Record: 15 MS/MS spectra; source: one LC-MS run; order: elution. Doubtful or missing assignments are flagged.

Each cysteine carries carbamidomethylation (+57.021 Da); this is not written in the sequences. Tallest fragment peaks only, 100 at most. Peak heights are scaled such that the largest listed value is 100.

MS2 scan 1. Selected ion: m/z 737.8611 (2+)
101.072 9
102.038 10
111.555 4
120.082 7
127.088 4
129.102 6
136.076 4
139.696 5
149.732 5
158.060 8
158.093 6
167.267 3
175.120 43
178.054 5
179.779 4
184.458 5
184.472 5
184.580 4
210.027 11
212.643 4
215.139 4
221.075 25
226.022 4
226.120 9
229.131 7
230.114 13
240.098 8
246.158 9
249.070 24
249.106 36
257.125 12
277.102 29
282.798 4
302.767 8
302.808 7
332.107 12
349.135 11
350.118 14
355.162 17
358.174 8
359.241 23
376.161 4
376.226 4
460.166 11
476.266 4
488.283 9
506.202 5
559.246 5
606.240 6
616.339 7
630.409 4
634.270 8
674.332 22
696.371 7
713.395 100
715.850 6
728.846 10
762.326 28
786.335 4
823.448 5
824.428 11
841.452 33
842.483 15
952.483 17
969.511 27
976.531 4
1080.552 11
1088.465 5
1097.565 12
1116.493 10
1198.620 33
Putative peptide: unidentified

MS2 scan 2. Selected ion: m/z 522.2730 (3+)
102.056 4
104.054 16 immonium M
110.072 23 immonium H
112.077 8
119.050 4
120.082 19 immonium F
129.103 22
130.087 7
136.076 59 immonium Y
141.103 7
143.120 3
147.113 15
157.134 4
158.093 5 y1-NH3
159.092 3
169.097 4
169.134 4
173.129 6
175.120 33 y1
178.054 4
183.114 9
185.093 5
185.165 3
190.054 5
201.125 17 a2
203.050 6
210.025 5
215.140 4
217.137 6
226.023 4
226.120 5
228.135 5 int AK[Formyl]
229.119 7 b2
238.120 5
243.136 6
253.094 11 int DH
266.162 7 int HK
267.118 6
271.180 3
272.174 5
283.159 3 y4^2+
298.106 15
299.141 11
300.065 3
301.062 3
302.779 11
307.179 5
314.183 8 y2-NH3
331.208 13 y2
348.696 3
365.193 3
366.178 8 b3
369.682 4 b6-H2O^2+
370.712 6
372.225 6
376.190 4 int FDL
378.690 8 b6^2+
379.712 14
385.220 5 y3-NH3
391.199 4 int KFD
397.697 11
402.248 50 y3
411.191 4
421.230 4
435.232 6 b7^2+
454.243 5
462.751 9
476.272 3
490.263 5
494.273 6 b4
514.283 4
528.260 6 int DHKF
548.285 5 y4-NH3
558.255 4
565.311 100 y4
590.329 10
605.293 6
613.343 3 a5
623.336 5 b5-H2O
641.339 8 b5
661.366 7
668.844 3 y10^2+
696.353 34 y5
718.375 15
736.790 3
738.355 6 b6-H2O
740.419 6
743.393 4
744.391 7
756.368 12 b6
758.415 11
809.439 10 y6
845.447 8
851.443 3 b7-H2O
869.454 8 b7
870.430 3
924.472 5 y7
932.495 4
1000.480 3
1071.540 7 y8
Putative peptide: LDHKFDLMYAK[Formyl]R, fairly high, 90%

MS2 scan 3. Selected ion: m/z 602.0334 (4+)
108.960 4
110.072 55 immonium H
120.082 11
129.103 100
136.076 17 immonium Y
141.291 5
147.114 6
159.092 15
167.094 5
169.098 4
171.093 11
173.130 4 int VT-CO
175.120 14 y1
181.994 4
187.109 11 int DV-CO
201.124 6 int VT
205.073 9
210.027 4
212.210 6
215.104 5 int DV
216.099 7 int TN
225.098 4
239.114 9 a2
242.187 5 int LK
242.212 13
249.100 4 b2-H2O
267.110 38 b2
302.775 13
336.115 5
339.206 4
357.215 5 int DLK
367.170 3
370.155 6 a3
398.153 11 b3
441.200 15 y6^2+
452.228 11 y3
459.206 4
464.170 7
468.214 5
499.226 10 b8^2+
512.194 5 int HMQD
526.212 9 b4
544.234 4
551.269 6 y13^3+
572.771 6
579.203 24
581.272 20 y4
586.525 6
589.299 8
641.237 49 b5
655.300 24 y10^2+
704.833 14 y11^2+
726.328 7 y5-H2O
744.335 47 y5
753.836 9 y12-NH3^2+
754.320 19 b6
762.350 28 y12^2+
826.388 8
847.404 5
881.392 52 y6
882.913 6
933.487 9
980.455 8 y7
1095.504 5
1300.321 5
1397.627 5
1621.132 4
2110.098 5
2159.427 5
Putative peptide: [Formyl]-THMQDLKDVTNNVHYENYR, medium, 80%; or T[Formyl]HMQDLKDVTNNVHYENYR, very low, 5%
Localization is not certain.

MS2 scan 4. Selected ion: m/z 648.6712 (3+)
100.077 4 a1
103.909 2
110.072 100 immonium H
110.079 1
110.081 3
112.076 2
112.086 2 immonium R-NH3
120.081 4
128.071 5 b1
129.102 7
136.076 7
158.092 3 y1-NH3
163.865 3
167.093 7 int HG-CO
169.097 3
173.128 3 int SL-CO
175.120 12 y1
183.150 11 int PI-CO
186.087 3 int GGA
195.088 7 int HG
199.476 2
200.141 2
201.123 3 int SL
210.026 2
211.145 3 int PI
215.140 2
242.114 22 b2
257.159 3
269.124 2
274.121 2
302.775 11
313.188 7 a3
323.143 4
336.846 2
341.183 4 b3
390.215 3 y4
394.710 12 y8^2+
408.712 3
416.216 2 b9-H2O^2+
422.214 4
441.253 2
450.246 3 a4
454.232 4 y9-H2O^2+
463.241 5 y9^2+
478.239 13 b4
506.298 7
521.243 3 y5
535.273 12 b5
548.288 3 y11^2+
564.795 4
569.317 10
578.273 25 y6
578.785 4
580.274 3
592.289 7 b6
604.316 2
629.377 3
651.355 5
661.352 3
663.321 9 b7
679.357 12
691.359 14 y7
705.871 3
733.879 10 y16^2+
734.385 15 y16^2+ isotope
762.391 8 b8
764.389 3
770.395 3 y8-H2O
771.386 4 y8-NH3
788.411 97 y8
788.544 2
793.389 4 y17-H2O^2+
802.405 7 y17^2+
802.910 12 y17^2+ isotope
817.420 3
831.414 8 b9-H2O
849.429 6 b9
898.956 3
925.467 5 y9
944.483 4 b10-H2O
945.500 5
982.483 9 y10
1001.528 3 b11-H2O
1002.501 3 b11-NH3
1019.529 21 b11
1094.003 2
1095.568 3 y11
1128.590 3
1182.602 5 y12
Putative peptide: [Formyl]-VNVHGGAVSLGHPIGMSGAR, fairly high, 90%

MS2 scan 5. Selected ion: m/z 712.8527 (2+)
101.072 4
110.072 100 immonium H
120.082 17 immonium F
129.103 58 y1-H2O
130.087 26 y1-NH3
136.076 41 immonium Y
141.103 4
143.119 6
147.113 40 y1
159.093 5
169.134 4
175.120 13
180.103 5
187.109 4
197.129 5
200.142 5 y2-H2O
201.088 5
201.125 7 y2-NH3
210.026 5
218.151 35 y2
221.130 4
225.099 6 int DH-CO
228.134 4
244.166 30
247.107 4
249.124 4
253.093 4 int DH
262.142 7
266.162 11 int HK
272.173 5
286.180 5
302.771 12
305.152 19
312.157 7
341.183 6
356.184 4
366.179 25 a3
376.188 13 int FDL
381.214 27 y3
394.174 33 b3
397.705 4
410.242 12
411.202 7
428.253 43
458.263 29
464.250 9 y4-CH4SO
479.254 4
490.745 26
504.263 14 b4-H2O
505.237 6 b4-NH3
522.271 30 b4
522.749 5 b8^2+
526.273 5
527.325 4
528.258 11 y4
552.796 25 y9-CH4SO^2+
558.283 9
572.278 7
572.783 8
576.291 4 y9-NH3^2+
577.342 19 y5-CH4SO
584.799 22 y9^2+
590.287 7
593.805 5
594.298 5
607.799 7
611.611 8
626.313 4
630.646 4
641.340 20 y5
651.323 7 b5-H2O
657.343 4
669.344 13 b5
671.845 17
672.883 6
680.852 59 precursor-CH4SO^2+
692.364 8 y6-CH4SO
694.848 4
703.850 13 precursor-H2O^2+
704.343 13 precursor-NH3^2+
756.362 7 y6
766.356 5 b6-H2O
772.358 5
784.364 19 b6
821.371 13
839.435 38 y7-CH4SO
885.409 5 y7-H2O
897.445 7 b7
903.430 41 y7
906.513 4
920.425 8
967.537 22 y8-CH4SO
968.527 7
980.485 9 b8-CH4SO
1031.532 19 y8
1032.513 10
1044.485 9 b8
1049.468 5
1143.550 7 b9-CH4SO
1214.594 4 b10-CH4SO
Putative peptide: [Formyl]-LDHKFDLM[Oxidation]YAK, fairly high, 85%

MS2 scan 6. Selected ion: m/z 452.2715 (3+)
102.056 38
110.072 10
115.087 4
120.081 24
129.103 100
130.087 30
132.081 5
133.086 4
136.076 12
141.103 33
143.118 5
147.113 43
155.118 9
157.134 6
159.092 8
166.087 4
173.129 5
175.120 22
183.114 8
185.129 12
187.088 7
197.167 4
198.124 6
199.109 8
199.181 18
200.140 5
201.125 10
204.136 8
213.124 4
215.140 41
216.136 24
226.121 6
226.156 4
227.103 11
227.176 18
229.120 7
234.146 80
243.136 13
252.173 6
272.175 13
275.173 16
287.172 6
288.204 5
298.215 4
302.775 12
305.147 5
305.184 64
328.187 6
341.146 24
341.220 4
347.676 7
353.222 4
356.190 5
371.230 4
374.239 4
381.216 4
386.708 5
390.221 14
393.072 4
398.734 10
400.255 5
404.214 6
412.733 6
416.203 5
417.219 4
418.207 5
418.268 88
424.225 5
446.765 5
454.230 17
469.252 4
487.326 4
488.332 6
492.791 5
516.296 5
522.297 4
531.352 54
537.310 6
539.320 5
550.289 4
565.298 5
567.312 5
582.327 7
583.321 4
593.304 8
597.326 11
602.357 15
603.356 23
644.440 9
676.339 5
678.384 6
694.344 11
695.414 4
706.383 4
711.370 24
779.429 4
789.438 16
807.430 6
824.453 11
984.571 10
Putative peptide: unidentified

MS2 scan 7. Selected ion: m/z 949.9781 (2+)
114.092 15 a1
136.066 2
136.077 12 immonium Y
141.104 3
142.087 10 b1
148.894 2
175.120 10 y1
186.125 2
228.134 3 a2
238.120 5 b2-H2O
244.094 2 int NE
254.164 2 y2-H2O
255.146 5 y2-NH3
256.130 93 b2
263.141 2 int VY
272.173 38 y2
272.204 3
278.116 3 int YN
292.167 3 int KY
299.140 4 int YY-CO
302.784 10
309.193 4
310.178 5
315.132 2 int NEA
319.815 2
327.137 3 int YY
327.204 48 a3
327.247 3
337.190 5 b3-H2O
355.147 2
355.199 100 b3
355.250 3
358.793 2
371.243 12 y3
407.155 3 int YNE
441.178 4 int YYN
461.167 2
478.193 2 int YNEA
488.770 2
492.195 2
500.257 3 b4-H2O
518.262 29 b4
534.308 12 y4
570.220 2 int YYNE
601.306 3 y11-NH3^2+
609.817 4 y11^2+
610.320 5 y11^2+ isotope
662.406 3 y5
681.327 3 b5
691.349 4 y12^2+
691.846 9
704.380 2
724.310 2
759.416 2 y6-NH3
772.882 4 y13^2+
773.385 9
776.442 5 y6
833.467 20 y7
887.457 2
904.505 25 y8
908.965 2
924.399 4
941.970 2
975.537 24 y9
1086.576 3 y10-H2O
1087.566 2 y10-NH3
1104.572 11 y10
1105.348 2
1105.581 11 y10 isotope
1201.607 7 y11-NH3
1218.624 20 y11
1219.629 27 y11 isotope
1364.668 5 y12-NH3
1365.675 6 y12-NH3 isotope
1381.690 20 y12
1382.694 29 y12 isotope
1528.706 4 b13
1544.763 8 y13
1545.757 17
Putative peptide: [Formyl]-INVYYNEAAGNKYVPR, fairly high, 90%

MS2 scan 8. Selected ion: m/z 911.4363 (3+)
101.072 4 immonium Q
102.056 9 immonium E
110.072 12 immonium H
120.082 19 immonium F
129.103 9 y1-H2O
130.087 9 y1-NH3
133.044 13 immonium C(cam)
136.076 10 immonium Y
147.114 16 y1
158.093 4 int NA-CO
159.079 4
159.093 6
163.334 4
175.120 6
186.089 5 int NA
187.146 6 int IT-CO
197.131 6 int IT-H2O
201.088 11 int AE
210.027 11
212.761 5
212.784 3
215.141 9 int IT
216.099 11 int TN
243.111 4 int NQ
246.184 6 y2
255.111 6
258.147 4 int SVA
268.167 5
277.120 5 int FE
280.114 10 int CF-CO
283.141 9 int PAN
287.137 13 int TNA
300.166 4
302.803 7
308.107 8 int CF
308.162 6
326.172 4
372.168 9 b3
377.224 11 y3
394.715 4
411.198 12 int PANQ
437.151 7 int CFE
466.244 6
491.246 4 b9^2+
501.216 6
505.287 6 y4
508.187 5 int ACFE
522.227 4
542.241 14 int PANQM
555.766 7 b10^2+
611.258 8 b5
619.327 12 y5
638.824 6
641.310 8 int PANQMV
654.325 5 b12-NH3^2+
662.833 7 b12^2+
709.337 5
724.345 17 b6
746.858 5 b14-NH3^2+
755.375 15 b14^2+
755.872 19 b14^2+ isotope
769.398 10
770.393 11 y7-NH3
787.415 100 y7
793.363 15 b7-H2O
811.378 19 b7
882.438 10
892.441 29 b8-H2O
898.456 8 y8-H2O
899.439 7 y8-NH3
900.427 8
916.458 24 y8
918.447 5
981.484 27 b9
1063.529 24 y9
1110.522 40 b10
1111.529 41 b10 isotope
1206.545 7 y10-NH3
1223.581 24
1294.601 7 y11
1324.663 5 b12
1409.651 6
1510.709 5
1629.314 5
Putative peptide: AYHE[Dehydrated]QLSVAEITNACFEPANQMVK, medium, 70%; or AYHEQLS[Dehydrated]VAEITNACFEPANQMVK, very low, 5%
Localization is not certain.

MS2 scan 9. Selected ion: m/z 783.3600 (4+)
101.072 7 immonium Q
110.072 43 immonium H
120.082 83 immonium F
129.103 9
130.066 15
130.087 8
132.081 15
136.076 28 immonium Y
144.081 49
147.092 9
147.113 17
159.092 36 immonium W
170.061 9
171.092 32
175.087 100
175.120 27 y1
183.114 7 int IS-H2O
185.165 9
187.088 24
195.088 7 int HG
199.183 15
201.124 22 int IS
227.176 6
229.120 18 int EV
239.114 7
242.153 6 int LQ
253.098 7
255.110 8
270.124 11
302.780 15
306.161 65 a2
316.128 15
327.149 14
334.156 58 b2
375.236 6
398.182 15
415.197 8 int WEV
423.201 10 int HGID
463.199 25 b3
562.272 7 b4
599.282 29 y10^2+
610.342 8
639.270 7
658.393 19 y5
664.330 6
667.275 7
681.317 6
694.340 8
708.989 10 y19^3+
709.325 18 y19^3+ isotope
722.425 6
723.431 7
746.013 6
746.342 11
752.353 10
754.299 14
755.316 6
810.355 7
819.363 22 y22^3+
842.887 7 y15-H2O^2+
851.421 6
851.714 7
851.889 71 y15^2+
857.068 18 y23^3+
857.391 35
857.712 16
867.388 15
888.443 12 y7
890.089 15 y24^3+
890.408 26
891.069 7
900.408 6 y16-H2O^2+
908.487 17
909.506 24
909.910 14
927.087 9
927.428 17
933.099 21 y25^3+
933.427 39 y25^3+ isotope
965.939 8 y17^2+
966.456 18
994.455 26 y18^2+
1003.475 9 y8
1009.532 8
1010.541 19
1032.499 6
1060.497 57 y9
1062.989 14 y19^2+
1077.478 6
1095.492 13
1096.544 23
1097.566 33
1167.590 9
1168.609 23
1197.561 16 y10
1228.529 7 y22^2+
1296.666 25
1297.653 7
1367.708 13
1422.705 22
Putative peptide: FWEVISDEHGIDPTGSYHGDS[Formyl]DLQLER, fairly high, 85%

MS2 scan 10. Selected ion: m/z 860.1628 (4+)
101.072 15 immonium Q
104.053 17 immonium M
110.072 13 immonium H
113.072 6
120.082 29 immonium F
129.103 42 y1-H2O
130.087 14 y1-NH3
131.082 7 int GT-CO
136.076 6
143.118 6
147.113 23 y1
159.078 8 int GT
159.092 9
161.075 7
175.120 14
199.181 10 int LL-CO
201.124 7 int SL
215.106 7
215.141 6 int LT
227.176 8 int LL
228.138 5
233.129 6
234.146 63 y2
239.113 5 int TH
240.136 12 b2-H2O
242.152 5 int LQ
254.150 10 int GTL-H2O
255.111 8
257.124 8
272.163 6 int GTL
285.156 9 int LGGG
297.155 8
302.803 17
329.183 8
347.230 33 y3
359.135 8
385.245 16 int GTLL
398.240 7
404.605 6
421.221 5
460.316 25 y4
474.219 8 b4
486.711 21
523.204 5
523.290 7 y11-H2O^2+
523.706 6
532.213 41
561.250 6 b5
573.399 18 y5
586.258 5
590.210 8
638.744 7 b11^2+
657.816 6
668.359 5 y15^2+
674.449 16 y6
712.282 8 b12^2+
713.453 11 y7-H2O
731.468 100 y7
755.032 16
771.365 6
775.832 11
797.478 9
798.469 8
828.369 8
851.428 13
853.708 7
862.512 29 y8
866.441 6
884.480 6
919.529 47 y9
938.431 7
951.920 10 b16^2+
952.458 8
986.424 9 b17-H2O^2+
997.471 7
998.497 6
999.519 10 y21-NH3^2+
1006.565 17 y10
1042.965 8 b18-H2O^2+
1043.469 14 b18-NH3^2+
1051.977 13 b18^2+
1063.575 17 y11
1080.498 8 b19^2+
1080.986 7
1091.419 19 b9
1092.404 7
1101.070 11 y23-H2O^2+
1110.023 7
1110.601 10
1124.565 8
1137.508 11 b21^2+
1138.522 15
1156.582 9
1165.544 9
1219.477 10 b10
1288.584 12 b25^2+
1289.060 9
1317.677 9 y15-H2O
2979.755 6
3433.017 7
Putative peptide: KESESCD[Dehydrated]CLQGFQLTHSLGGGTGSGMGTLLISK, medium, 75%

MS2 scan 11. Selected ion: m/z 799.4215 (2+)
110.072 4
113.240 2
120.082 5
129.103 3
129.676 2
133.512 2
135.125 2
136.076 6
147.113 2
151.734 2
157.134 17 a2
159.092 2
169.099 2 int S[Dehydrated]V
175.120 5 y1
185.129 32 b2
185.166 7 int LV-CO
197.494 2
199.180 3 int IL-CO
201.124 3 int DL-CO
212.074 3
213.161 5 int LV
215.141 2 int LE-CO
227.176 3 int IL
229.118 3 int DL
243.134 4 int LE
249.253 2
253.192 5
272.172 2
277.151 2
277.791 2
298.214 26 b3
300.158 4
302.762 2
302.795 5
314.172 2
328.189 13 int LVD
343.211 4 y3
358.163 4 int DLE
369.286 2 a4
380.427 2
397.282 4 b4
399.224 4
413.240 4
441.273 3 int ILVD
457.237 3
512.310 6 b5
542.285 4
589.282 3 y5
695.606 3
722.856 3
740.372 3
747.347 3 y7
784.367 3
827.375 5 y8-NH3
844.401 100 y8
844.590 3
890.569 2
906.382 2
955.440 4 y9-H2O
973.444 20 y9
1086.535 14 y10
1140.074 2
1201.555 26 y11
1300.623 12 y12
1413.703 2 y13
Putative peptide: AILVDLEPGTMDS[Dehydrated]VR, medium, 70%; or AILVDLEPGTMD[Dehydrated]SVR, very low, 15%
Localization is not certain.

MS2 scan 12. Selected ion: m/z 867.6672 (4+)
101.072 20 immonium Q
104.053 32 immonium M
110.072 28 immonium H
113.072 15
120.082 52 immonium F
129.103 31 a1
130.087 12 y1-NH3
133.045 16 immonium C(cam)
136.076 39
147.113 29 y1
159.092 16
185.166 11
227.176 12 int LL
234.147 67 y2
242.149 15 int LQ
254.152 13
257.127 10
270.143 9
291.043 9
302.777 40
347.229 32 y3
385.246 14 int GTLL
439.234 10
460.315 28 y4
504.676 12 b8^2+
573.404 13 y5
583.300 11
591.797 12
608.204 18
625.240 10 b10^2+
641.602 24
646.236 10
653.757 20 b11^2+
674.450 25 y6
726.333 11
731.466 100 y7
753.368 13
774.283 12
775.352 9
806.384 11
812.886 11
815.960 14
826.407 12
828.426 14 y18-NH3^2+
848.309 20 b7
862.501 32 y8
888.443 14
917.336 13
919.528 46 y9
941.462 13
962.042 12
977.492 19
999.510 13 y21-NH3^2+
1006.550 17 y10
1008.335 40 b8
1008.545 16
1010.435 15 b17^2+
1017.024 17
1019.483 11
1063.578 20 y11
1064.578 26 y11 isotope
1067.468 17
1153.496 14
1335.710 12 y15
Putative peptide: [Formyl]-KEAESCDCLQGFQLTHSLGGGTGSGMGTLLISK, medium, 75%; or KEAES[Formyl]CDCLQGFQLTHSLGGGTGSGMGTLLISK, very low, 10%
Localization is not certain.

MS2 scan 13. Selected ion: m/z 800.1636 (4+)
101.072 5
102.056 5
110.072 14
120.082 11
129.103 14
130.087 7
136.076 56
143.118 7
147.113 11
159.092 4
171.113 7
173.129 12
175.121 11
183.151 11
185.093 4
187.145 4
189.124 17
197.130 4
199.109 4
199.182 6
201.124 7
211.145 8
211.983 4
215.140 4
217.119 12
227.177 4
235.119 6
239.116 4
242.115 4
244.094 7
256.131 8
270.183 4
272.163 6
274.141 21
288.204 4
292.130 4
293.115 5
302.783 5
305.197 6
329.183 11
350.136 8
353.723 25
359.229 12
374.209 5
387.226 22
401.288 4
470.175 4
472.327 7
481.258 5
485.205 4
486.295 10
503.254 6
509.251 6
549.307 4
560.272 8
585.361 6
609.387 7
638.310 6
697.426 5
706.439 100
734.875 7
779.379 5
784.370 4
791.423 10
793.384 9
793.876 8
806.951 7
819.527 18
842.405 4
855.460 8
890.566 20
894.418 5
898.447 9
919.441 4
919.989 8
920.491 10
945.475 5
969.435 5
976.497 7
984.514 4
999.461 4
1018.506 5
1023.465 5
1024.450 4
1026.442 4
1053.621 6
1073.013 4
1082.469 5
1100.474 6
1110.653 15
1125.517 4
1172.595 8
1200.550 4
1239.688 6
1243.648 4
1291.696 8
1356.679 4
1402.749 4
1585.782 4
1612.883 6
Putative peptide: no confident match

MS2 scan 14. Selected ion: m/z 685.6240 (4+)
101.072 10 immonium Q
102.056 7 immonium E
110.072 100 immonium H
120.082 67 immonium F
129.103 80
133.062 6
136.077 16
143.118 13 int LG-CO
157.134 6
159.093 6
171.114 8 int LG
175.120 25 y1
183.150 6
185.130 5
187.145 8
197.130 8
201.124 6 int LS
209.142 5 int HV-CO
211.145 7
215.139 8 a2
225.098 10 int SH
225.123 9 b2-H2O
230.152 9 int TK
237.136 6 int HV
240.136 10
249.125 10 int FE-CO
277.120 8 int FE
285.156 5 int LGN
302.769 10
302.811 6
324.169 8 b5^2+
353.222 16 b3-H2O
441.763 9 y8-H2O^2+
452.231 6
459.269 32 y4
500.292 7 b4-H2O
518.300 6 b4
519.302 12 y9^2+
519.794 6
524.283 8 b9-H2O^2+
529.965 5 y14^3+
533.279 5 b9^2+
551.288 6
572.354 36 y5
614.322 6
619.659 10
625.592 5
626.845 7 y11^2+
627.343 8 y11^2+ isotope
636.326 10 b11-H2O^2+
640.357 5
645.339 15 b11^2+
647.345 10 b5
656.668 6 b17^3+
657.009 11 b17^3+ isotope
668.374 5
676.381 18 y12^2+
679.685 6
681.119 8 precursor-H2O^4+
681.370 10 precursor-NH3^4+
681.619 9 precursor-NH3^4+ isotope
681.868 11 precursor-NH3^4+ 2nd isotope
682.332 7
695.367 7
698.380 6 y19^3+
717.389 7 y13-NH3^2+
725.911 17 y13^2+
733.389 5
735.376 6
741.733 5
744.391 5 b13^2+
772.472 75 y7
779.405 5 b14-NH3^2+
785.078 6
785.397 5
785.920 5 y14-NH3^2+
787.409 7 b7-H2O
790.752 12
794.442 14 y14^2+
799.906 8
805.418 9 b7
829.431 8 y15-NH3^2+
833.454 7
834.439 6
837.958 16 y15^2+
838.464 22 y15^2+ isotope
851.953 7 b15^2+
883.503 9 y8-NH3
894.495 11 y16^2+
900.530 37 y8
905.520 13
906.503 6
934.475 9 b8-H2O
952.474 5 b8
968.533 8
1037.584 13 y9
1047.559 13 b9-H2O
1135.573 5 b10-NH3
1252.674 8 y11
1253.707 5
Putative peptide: [Formyl]-ITKFESAFLSHVVSQHQSLLGNIR, low, 55%; or ITK[Formyl]FESAFLSHVVSQHQSLLGNIR, very low, 15%; or IT[Formyl]KFESAFLSHVVSQHQSLLGNIR, very low, 10%
Localization is not certain.

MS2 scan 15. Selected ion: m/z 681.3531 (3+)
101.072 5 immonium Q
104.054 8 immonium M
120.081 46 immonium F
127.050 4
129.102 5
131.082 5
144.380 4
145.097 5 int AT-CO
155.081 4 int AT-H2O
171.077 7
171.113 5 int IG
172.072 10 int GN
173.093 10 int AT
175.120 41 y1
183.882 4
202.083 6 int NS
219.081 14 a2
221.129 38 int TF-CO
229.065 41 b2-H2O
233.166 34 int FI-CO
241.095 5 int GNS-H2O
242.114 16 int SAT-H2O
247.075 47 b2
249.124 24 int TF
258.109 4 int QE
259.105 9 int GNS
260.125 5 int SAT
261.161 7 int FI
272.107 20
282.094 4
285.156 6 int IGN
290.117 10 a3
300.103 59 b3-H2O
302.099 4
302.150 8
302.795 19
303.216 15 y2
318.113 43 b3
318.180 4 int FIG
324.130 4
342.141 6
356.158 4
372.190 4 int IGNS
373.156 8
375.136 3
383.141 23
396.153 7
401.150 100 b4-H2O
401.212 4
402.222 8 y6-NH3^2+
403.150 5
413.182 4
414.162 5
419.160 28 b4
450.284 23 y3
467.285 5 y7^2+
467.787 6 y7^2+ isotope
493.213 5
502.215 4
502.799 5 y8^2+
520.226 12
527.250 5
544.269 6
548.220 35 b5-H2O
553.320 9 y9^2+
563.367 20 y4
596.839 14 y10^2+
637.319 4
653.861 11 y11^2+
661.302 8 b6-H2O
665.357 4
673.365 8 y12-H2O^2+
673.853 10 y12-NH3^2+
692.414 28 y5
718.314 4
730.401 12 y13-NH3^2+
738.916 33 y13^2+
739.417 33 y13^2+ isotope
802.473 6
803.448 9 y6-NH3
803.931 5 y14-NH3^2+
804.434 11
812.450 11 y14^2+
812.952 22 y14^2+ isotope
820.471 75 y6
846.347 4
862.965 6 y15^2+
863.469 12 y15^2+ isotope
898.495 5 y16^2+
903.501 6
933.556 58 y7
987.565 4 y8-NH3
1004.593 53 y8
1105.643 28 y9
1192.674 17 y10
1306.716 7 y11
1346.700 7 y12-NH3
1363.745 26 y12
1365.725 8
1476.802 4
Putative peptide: [Formyl]-MSATFIGNSTAIQELFKR, fairly high, 90%

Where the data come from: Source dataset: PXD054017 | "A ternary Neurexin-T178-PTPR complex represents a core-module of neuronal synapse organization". Species listed for the study: Mus musculus and Rattus norvegicus. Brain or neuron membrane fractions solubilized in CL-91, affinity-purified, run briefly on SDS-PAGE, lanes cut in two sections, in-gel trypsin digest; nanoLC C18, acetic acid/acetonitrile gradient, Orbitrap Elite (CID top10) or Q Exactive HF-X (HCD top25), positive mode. Enzymatic digestion was performed using trypsin. The technique used to fragment the peptides was HCD.